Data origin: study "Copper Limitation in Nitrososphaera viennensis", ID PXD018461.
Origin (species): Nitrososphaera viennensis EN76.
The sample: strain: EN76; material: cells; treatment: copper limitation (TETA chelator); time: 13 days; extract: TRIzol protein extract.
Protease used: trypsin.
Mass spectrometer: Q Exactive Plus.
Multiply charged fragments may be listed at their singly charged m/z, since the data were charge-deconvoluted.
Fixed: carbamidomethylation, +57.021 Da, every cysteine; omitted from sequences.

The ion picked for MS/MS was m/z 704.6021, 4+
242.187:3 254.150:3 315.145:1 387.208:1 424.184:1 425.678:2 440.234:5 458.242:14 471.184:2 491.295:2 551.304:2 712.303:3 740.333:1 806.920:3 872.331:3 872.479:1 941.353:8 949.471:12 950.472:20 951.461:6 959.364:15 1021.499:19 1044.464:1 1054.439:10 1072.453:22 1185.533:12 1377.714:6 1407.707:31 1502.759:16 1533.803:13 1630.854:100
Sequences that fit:
#1 DYHPQACSIIPGVFEPIERDTSRK, probability 90%
Chemical formula: C123H191N35O39S
Bond coverage: 9 of 23
Source protein: Putative electron transfer flavoprotein, subunit alpha (etfA, A0A060HFD4)
Position in protein: 196-219
Taxon: Nitrososphaera viennensis
Order taken from the database: D1-A6, G12-V13, F14-E15, P16-D20, T21-K24
Ions assigned: [(254.150, "internal PGV"), (471.184, "b8-H2O++"), (491.295, "y4"), (551.304, "y9++"), (712.303, "b6"), (806.920, "y14-H2O++"), (872.331, "b7"), (872.479, "y15++"), (941.353, "b8-H2O"), (959.364, "b8"), (1054.439, "b9-H2O"), (1072.453, "b9"), (1185.533, "b10"), (1377.714, "y11"), (1533.803, "y13"), (1630.854, "y14")]